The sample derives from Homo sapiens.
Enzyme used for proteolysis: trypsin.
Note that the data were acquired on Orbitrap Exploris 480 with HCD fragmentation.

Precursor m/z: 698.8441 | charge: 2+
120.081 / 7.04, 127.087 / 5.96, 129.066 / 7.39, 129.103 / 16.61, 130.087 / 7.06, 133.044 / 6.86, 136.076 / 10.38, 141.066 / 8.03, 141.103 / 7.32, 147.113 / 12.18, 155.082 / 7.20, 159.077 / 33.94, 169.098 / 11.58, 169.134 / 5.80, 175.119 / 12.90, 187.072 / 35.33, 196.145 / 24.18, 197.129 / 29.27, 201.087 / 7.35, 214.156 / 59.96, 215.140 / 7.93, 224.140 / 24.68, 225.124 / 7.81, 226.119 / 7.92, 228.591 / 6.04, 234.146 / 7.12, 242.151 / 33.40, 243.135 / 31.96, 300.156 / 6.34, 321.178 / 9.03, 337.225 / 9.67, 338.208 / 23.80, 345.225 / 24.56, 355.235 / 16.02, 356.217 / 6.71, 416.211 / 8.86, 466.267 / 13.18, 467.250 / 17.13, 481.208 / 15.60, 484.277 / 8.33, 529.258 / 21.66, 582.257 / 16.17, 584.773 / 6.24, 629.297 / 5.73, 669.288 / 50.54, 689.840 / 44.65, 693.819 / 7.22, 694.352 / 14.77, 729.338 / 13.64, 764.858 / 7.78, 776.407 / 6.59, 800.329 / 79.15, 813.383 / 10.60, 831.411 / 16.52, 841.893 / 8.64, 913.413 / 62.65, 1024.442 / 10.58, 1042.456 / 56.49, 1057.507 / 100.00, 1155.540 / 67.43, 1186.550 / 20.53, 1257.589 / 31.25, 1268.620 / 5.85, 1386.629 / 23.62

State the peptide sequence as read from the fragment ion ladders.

The neutral mass is 1395.674 Da for the 2+ precursor at m/z 698.8441.

y series | from C-terminus | start H2O + H+ (19.018):
y1 147.113: +128.095 = K
y2 234.146: +87.033 = S
y3 321.178: +87.032 = S
y4 481.208: +160.030 = C(+57.02)
y5 582.257: +101.049 = T
y6 669.288: +87.031 = S
y7 800.329: +131.041 = M
y8 913.413: +113.084 = L/I
y9 1042.456: +129.043 = E
y10 1155.540: +113.084 = L/I
y11 1268.620: +113.080 = L/I
Taking the last y ion from MH+ leaves 128.06 = Q

Stepping through the b ions from the N-terminus, beginning from a proton (1.007):
b2 242.151: +241.144 = possibly L/I + Q
b3 355.235: +113.084 = L/I
b4 484.277: +129.042 = E

The sequence assigned to this spectrum is QLLEIMSTC(cam)SSK, and its computed mass is 1395.674 Da. The steps do not tell L from I, so the letters chosen there are not shown by the ladders.

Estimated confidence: 99%
Peak annotations: 147.113 (y1), 234.146 (y2), 321.178 (y3), 481.208 (y4), 582.257 (y5), 669.288 (y6), 800.329 (y7), 913.413 (y8), 1042.456 (y9), 1155.540 (y10), 1268.620 (y11), 242.151 (b2), 355.235 (b3), 484.277 (b4), 129.103 (y1-H2O), 130.087 (y1-NH3), 1024.442 (y9-H2O), 224.140 (b2-H2O), 225.124 (b2-NH3), 337.225 (b3-H2O), 338.208 (b3-NH3), 466.267 (b4-H2O), 467.250 (b4-NH3), 214.156 (a2), 689.840 (p-H2O(2+)), 215.140 (internal-LE-CO), 243.135 (internal-LE), 356.217 (internal-LLE), 133.044 (imm C(cam))
Probably mixed in: DALDGPAAEAEPEHSFDGLR (3+), giving 175.119 (y1), 187.072 (b2), 300.156 (b3), 345.225 (y3), 694.352 (y6), 831.411 (y7), 1057.507 (y9), 1186.550 (y10), 1257.589 (y11), 1386.629 (y12)